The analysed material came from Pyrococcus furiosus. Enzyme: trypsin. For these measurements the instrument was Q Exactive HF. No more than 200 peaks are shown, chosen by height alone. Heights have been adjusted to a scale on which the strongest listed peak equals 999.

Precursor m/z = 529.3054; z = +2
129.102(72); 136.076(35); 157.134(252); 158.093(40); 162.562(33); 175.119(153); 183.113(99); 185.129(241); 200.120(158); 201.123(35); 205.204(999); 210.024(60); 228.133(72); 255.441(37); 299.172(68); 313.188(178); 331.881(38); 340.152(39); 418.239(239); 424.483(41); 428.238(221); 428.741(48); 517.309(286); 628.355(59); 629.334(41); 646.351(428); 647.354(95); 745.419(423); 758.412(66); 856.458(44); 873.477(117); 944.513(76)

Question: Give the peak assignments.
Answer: 175.119 y1 +R, 418.239 y4 +GSV, 517.309 y5 +V, 646.351 y6 +E, 745.419 y7 +V, 873.477 y8 +Q, 944.513 y9 +A, 185.129 b2 +LA, 313.188 b3 +Q, 158.093 y1-NH3, 856.458 y8-NH3, 428.238 y8-H2O++, 157.134 a2, 228.133 int(QV), 299.172 int(AQV), 428.741 y8-H2O++ iso1, 647.354 y6 iso1

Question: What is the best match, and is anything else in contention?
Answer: LAQVEVGSVR (0.99)

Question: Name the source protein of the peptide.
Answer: A-type ATP synthase subunit D (atpD, Q8U4A4), residues 69 to 78.

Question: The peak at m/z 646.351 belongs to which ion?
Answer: What appears at m/z 646.351 is y6, namely the last 6 residues (EVGSVR), charge 1+.